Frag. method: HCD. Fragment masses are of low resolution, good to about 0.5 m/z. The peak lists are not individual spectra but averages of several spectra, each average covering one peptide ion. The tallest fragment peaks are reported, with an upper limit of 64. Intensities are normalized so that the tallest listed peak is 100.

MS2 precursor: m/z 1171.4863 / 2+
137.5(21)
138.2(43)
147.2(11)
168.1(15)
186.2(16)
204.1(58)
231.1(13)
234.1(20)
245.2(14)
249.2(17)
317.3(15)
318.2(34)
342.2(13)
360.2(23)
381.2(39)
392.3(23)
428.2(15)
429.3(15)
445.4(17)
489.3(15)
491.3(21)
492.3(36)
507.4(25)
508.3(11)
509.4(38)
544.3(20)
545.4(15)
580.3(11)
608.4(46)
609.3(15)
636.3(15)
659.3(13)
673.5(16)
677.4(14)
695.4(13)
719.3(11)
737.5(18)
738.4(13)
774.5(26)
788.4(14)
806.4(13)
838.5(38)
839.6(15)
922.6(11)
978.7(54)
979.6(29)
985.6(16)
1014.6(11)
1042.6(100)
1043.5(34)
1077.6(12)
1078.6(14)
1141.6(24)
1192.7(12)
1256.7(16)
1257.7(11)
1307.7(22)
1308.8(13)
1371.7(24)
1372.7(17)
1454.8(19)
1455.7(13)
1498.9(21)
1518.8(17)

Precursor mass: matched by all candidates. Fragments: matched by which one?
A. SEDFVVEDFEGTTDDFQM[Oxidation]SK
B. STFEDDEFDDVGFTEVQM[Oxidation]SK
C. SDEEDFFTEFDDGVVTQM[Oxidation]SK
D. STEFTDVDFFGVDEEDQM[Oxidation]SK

B

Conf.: 99%
Peak labels: 1042.6 -> y9, 608.4 -> y5, 381.2 -> y3, 838.5 -> y7, 509.4 -> y4, 492.3 -> y4-NH3, 318.2 -> b3-H2O, 1043.5 -> y9 isotope, 1141.6 -> y10, 1371.7 -> y12, 491.3 -> y4-H2O, 234.1 -> y2, 737.5 -> y6, 1518.8 -> y13, 1372.7 -> y12 isotope, 985.6 -> y8, 1256.7 -> y11, 839.6 -> y7 isotope, 609.3 -> y5 isotope, 677.4 -> b6-H2O or y12-H2O 2+, 695.4 -> b6, 806.4 -> b7-H2O, 1077.6 -> y18 2+, 580.3 -> b5, 719.3 -> y6-H2O, 1257.7 -> y11 isotope, 147.2 -> y1